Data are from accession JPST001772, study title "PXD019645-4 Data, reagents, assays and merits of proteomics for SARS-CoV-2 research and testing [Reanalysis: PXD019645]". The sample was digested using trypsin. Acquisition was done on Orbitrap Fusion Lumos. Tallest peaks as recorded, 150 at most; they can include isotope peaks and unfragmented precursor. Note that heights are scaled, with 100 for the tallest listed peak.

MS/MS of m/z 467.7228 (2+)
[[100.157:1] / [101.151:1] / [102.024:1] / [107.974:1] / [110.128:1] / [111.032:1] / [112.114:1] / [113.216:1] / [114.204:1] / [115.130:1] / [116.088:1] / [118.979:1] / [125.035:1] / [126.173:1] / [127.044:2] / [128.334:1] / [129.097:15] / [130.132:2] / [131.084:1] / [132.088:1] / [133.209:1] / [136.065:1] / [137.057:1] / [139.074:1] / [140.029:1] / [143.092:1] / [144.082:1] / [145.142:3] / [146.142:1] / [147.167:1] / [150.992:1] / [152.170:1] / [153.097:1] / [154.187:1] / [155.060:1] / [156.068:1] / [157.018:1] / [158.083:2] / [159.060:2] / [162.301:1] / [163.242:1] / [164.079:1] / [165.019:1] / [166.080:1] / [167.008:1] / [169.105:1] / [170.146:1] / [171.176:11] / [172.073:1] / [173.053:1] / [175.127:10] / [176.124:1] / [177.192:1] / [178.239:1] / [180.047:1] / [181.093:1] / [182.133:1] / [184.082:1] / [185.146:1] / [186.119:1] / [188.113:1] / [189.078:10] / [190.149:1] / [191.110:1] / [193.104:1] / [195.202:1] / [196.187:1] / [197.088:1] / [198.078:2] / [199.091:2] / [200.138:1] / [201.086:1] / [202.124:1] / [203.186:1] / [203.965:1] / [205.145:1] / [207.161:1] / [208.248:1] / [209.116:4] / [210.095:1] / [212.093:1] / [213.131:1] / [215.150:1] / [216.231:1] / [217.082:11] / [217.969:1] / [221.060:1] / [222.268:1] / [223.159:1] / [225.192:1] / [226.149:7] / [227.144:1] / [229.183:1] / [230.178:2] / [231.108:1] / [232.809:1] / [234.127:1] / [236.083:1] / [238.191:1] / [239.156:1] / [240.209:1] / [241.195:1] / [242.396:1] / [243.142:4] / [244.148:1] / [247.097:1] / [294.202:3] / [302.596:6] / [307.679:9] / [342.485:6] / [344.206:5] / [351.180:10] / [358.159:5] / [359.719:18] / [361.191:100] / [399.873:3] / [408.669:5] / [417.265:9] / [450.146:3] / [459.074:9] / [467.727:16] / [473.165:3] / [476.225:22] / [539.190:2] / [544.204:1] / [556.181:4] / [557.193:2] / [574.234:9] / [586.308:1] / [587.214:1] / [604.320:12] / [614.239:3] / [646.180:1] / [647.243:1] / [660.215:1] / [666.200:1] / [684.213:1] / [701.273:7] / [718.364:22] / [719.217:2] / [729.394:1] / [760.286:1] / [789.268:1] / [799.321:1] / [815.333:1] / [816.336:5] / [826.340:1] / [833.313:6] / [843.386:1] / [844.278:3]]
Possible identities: {"TDNKDWR": 0.99}
Modified residues: none | Monoisotopic mass: 933.4304 Da | Intensity explained: 20% | Cleavages seen: 3 of 6 | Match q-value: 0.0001 | Observed mass: 933.431 Da | Order not fixed by the main ion series: T1-D2, D5-R7
Ion assignments: internal NK-CO at 215.15, b2 at 217.08, internal NK at 243.14, internal NK isotope at 244.15, precursor++ at 467.73, y3 at 476.23, y4-H2O at 586.31, y4 at 604.32, y5 at 718.36